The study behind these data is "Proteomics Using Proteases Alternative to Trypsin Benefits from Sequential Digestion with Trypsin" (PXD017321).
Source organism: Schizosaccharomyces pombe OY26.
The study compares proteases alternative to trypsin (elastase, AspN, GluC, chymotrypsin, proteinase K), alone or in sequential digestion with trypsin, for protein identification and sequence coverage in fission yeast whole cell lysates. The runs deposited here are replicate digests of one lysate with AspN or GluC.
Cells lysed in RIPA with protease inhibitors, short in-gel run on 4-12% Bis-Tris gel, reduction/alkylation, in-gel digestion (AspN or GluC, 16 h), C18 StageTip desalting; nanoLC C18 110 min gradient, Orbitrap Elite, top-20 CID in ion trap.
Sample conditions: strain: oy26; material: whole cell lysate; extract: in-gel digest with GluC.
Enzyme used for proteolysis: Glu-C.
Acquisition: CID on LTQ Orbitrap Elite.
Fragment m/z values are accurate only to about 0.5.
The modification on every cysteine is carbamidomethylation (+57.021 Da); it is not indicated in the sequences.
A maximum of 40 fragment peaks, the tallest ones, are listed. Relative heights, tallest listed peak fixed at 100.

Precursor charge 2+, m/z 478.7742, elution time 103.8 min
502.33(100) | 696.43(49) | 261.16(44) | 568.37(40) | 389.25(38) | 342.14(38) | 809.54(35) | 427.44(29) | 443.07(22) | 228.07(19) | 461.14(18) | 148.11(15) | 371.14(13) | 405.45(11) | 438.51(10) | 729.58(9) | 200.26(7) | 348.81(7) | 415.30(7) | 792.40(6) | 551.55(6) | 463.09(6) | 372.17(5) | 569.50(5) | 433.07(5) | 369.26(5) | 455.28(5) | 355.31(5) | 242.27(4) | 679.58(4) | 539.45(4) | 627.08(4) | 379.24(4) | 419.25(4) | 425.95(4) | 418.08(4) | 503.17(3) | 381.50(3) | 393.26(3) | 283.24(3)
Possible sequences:
#1 NINIIQLE	99%
Mods: none; Molecular formula: C42H73N11O14; Monoisotopic mass: 955.5338 Da; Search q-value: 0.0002; Taxon: Schizosaccharomyces pombe; Observed mass: 955.534 Da; Order not fixed by the main ion series: N1-I2
Fragment assignments:
ion	m/z
y1	148.11
y2	261.16
y3	389.25
y4	502.33
y6	729.58
b2	228.07
b3	342.14
b4	455.28
b5	568.37
b6	696.43
b7	809.54
y3-H2O	371.14
b7-NH3	792.40
a2	200.26
y4 isotope	503.17
b5 isotope	569.50